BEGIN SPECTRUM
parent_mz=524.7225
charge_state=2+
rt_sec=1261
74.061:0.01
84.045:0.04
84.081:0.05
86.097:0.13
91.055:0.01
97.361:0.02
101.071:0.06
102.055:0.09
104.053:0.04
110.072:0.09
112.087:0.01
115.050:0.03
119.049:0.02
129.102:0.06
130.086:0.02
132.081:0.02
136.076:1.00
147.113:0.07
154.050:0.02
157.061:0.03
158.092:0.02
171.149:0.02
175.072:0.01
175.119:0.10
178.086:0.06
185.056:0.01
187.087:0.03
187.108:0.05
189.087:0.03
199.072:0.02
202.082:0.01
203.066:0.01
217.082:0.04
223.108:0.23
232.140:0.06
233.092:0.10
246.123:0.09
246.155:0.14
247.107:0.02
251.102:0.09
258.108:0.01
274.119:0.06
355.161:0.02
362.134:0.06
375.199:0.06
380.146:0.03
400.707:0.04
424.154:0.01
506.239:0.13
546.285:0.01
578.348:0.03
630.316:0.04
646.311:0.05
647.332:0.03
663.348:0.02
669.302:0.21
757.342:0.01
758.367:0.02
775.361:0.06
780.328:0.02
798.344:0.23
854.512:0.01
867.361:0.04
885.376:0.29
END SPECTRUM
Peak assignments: [(136.076, "immonium Y"), (885.376, "y7"), (798.344, "y6"), (223.108, "a2"), (669.302, "y5"), (246.155, "y2"), (506.239, "y4"), (233.092, "b2-H2O"), (175.119, "y1"), (102.055, "immonium E"), (251.102, "b2"), (375.199, "y3"), (362.134, "b3-H2O"), (84.045, "immonium E-H2O"), (867.361, "y7-H2O"), (104.053, "immonium M"), (217.082, "internal SE"), (380.146, "b3"), (189.087, "internal SE-CO"), (780.328, "y6-H2O"), (199.072, "internal SE-H2O"), (158.092, "y1-NH3"), (424.154, "internal EYM"), (112.087, "immonium R-NH3")]
Candidate: YSEYMEAR
Confidence: 99%
Other contenders: -
Chemical formula: C45H65N11O16S | Calculated mass: 1047.4331 Da | Error: -2.6 ppm | Share of listed intensity explained: 68% | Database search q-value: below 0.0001 | Source protein: Endonuclease (Pden_2088, A1B3T6) | Protein positions: 101-108 | Protein's organism: Paracoccus denitrificans | Order not fixed by the main ion series: none

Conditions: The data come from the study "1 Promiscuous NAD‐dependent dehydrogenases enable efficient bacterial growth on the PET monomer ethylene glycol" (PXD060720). Derived from Paracoccus denitrificans SD1. Recorded for this sample: material: cells. Protease used: trypsin. Run on Orbitrap Exploris 480, fragmented with HCD.